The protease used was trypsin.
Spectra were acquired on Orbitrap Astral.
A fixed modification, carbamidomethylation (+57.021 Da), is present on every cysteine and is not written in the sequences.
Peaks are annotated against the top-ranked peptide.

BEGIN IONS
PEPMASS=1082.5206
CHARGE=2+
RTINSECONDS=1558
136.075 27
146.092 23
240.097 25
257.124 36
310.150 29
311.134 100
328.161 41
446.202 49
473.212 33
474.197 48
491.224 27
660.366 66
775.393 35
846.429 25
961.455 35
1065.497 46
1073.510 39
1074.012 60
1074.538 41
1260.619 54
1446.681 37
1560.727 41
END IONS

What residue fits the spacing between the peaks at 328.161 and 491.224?
The match is tyrosine (Y): gap 163.063, residue mass 163.063.

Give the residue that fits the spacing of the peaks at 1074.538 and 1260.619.
With a residue mass of 186.079, tryptophan (W) matches the gap of 186.081.

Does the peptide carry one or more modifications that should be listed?
None.

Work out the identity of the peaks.
660.366: y6
775.393: y7
846.429: y8
961.455: y9
1074.538: y10
1260.619: y11
1446.681: y13
1560.727: y14
257.124: b2
328.161: b3
491.224: b4
240.097: b2-NH3
310.150: b3-H2O
311.134: b3-NH3
473.212: b4-H2O
474.197: b4-NH3
1073.510: precursor-H2O++
1074.012: precursor-NH3++
136.075: immonium Y

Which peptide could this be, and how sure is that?
QQAYINGEWLDADNGQTIK (confident)

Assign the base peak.
Ion b3-NH3 is the peak at m/z 311.134: the first 3 residues (QQA), charge 1+ after loss of ammonia.

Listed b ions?
b2, b3 and b4.